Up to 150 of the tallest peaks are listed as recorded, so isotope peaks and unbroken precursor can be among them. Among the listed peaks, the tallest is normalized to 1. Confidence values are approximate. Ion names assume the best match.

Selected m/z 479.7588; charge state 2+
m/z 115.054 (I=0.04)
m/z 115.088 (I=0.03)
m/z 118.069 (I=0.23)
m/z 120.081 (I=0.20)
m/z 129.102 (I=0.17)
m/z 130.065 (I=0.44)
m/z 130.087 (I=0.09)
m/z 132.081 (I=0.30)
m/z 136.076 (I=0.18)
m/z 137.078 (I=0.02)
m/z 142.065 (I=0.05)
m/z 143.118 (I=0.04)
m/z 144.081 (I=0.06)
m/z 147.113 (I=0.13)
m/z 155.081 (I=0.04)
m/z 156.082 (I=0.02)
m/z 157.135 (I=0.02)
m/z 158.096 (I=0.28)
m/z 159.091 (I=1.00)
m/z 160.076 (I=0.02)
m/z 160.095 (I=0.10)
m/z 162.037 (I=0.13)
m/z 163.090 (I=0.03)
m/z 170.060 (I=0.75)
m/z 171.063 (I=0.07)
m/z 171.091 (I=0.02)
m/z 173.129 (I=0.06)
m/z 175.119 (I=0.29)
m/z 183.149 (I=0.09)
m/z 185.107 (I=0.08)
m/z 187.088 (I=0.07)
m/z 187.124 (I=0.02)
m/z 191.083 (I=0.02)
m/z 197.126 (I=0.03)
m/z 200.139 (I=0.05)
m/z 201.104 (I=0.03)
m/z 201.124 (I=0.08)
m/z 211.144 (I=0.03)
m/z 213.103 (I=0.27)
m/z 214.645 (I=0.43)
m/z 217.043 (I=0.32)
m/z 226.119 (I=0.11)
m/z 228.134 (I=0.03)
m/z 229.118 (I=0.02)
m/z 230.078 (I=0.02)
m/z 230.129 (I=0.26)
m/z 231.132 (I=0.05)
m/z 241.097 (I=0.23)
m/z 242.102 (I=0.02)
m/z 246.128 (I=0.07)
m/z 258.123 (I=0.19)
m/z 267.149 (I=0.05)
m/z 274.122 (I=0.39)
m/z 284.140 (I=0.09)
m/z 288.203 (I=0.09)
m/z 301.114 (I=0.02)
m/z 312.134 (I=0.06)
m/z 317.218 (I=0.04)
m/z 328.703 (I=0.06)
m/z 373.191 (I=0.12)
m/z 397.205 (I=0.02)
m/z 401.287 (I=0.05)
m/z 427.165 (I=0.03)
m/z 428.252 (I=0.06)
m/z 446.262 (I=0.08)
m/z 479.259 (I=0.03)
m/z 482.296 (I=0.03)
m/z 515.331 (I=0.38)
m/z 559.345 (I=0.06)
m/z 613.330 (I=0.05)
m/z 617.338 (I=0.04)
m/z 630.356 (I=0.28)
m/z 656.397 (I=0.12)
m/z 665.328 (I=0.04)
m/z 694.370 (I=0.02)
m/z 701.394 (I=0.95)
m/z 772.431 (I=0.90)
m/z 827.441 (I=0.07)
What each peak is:
mz,ion
175.119,y1 +R
288.203,y2 +L
401.287,y3 +L
515.331,y4 +N
630.356,y5 +D
701.394,y6 +A
772.431,y7 +A
258.123,b2 +WA
613.330,y5-NH3
230.129,a2
301.114,internal-ADN
159.091,imm. W
160.095,imm. W isotope
231.132,a2 isotope
Potential peptides:
  WAADNLLR	very high, 99%
Calculated monoisotopic mass: 957.5032 Da; Precursor mass error: -0.2 ppm; Explained intensity: 40%; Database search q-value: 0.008; Protein match: UspA domain-containing protein (LOC100836025, I1HLK3); Location: 29-36; Residues whose order the peaks leave open: none

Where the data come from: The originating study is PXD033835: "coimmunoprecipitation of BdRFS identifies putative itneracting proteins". The biological source of the sample is Brachypodium distachyon. Recorded for this sample: material: leaf; health: healthy; extract: co-immunoprecipitation eluate, in-gel trypsin digest. Proteolytic enzyme: trypsin. The mass spectrometer was Q Exactive HF. Where isotope peaks gave a fragment's charge, it was converted to its singly charged m/z.